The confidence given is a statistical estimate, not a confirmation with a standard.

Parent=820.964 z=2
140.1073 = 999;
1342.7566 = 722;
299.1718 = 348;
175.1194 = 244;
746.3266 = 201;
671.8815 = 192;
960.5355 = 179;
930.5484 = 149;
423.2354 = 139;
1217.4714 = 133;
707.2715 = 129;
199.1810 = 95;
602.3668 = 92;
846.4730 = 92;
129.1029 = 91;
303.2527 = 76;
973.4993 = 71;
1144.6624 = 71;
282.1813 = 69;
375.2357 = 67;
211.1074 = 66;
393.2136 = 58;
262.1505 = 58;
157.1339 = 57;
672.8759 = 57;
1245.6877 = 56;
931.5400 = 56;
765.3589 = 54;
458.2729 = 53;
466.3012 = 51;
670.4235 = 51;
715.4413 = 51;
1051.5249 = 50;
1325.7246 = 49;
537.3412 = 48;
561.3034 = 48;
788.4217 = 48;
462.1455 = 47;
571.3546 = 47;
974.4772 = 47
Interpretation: NK[+56.0262]PTK[+56.0262]NMINIISR - strong
Modified residues: propionylation on K2 and propionylation on K5
Chemical formula: C71H125N21O21S
Matched intensity: 44%
Cleavages seen: 10 of 12
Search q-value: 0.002
Species: Homo sapiens
Measured neutral mass: 1639.913 Da
Fragment assignments: y1 = 175.12; y2 = 262.15; y3 = 375.24; y5 = 602.37; y6 = 715.44; y7 = 846.47; y8 = 960.54; y9 = 1144.66; y10 = 1245.69; y11 = 1342.76; y11++ = 671.88; b2 = 299.17; y11-NH3 = 1325.72; K[+56.0262]P internal = 282.18

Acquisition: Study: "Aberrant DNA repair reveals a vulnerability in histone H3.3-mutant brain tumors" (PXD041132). Material from Homo sapiens was analysed. Peptides were produced with trypsin as the protease. The instrument in this experiment was Q Exactive HF; ions were fragmented by HCD.